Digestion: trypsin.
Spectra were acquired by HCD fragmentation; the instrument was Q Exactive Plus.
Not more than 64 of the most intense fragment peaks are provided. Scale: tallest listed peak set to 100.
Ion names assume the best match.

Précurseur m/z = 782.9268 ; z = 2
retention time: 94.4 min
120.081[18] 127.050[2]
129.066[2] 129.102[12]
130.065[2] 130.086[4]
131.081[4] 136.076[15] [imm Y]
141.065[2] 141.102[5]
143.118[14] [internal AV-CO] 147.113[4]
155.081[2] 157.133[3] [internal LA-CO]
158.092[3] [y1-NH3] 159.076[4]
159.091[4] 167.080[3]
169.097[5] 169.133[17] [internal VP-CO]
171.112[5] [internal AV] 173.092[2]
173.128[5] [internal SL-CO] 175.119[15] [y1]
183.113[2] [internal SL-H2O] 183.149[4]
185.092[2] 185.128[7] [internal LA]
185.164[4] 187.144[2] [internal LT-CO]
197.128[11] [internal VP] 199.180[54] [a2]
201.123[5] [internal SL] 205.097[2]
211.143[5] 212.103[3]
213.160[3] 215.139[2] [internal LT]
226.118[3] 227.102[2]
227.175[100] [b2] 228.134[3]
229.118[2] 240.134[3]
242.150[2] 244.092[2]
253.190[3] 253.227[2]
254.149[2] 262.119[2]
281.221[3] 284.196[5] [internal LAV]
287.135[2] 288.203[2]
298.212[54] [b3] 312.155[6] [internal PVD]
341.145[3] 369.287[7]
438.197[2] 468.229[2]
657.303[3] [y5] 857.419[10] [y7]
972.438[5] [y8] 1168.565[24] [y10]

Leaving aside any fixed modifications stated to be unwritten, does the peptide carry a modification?
No, none.

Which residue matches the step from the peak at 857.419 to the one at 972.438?
With a residue mass of 115.027, aspartate (D) matches the gap of 115.019.

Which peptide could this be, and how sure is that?
  LLAVPVDSLTSMYR, probability 99%